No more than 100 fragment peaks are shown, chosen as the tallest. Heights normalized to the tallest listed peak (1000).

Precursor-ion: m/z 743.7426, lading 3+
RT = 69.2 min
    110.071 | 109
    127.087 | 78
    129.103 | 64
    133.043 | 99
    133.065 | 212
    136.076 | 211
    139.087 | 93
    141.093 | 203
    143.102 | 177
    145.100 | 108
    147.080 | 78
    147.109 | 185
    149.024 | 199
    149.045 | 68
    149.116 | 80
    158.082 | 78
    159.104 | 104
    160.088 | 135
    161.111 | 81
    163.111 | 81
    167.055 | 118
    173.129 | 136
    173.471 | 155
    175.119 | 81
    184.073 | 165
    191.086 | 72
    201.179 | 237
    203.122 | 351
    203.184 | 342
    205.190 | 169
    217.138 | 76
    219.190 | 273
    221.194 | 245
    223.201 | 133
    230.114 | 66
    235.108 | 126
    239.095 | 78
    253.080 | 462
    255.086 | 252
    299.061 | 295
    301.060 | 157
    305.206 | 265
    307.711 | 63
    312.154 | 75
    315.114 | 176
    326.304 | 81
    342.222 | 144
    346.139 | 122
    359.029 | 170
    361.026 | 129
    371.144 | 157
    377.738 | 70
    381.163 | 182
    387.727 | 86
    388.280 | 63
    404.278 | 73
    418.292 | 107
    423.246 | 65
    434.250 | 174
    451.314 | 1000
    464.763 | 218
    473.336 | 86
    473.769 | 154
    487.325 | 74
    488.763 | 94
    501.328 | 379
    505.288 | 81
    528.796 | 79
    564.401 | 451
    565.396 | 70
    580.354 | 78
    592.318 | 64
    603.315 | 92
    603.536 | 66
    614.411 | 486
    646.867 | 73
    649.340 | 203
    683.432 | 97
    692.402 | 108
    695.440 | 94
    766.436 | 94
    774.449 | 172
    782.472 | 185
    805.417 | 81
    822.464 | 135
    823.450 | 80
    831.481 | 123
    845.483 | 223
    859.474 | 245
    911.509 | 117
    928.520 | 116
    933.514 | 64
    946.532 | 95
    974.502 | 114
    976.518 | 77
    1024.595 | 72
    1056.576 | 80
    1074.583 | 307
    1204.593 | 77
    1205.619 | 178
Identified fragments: y1 at 451.314, y2 at 564.401, y3 at 695.440, y4 at 782.472, y5 at 911.509, y6 at 1024.595, b2 at 501.328, b3 at 614.411, b4 at 774.449, b5 at 845.483, b6 at 946.532, b7 at 1074.583, b8 at 1205.619, b6-H2O at 928.520, b7-H2O at 1056.576, a2 at 473.336, C(cam) immonium at 133.043
Proposed sequence: [iTRAQ8plex]-PVIC[Carbamidomethyl]ATQMLESMIK[iTRAQ8plex] (prob. 99%)
Molecular formula: C83[13C]14H169N23[15N]2O27S3
Error: -5.9 ppm
Share of listed intensity explained: 27%
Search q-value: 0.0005
Organism: Sus scrofa
Measured neutral mass: 2228.206 Da
Order taken from the database: P1-V2

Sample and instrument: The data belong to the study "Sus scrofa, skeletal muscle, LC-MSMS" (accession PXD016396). Source organism: Sus scrofa domesticus. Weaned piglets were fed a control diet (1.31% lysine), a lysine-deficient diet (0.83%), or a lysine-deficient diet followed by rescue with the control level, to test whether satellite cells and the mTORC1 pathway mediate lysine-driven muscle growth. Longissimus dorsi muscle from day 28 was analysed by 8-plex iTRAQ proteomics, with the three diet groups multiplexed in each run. Sample conditions: run type: fraction series; strain: Duroc x Landrace x Large White crossbred; material: longissimus dorsi skeletal muscle; multiplexed diets: control (1.31% lysine), lysine deficiency (0.83% lysine), lysine rescue, pooled reference; fraction: 12. enzyme=trypsin. The mass spectrometer used was Orbitrap Fusion, with HCD as the fragmentation method.